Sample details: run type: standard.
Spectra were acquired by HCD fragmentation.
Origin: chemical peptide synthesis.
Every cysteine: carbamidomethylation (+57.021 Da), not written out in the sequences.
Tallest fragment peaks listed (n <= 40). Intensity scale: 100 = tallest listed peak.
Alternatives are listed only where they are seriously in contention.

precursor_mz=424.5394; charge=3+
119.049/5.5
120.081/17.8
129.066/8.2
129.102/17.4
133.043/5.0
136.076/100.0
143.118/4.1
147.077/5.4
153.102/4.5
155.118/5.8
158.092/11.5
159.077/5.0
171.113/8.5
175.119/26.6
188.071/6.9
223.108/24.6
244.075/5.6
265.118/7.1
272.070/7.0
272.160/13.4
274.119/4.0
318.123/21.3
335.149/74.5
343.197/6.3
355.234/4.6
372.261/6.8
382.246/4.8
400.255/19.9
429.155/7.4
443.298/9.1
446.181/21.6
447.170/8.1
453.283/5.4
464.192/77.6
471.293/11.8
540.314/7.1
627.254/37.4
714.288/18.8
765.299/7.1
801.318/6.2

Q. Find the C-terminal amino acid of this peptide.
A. R (arginine).

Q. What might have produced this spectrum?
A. KTGLASSYECR
Estimated probability: 99%

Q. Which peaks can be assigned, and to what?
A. 133.043 Imm-C(cam), 136.076 Imm-Y, 143.118 int GL-CO, 158.092 y1-NH3, 159.077 int TG, 171.113 int GL, 175.119 y1, 272.160 int TGL, 318.123 y2-NH3, 335.149 y2, 343.197 int TGLA, 372.261 a4, 382.246 b4-H2O, 400.255 b4, 443.298 a5, 446.181 y3-H2O, 447.170 y3-NH3, 453.283 b5-H2O, 464.192 y3, 471.293 b5, 540.314 b6-H2O, 627.254 y4, 714.288 y5, 801.318 y6